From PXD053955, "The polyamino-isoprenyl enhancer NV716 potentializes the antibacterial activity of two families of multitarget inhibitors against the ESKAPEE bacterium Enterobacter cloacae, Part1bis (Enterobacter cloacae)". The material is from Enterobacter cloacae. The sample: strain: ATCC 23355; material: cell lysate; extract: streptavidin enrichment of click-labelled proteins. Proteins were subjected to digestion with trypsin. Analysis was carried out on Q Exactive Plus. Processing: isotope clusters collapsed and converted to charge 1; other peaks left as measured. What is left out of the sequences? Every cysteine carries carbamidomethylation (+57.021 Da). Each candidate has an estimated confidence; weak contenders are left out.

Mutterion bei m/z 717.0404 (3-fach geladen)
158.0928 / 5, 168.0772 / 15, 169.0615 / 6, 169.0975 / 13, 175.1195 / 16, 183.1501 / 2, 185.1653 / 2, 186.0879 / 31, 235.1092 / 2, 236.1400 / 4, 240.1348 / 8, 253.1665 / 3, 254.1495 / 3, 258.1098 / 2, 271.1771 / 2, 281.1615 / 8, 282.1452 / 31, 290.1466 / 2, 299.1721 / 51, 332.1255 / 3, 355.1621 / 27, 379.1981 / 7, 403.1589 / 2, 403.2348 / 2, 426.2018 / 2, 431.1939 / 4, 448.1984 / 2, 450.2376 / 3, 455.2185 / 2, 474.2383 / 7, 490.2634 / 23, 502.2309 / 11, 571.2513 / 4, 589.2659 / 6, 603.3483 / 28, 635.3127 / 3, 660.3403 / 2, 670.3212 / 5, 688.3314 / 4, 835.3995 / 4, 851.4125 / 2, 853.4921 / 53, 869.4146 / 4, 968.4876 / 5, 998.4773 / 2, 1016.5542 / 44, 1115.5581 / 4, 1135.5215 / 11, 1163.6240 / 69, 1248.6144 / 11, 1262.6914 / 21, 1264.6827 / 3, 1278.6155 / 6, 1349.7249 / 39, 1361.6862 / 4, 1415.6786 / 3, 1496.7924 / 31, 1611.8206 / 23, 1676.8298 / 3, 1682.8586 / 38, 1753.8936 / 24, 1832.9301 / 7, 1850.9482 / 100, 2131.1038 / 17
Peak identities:
175.1195,y1
290.1466,y2
403.2348,y3
490.2634,y4
603.3483,y5
853.4921,y7
1016.5542,y8
1163.6240,y9
1262.6914,y10
1349.7249,y11
1496.7924,y12
1611.8206,y13
1682.8586,y14
1753.8936,y15
1850.9482,y16
186.0879,b2
299.1721,b3
1832.9301,y16-H2O
168.0772,b2-H2O
169.0615,b2-NH3
281.1615,b3-H2O
282.1452,b3-NH3
379.1981,b4-NH3
450.2376,b5-NH3
635.3127,b7-H2O
869.4146,b9-H2O
968.4876,b10-H2O
1115.5581,b11-H2O
1278.6155,b12-H2O
1415.6786,b13-H2O
158.0928,a2
271.1771,a3
169.0975,internal-PA
235.1092,internal-FS
240.1348,internal-PAA
258.1098,internal-AAD
355.1621,internal-PAAD
448.1984,internal-FYH
502.2309,internal-PAADF
589.2659,internal-PAADFS
Putative IDs: {"QGLPAADFSVFYHLISIDR": "99%"}
Chemical formula: C100H149N25O28
Mass error: -0.5 ppm
Share of listed intensity explained: 88%
Bonds covered: 16 of 18
Measured neutral mass: 2148.099 Da